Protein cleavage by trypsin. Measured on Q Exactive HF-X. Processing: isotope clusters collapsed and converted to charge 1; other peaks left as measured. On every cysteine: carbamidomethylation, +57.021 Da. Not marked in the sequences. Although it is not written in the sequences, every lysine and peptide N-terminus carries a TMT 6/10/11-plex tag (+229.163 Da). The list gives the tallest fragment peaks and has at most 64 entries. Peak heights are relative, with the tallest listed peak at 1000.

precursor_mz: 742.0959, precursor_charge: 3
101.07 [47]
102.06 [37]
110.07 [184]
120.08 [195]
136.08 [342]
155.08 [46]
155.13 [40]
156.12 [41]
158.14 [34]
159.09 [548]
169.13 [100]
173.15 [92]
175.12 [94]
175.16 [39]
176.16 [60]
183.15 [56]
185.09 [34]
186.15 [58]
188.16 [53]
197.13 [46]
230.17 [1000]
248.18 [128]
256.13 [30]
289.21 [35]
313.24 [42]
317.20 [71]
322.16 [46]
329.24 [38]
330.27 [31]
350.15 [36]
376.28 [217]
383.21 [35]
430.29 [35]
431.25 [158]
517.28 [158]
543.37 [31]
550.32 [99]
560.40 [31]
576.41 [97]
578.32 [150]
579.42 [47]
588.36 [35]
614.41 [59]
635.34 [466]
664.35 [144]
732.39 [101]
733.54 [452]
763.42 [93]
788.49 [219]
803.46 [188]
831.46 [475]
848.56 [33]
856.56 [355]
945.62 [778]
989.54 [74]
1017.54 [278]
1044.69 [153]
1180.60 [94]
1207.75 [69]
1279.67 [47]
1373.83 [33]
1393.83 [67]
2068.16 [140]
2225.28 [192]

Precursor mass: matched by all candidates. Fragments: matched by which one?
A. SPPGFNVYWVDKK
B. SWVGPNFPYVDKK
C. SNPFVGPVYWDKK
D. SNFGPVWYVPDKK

Chosen: D (SNFGPVWYVPDKK). Number of matched b and y ions: 4 for A, 6 for B, 7 for C and 16 for D.

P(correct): 0.99
Identified fragments: y1 376.28, y2 733.54, y3 848.56, y4 945.62, y5 1044.69, y6 1207.75, y7 1393.83, b1 317.20, b2 431.25, b3 578.32, b4 635.34, b5 732.39, b6 831.46, b7 1017.54, b8 1180.60, b9 1279.67, a1 289.21, a3 550.32, a6 803.46, a7 989.54, int. GP 155.08, int. PV-CO 169.13, int. PV 197.13, int. WY-CO 322.16, int. WY 350.15, int. PVW 383.21, immonium F 120.08, immonium Y 136.08, immonium W 159.09, intact tag 230.17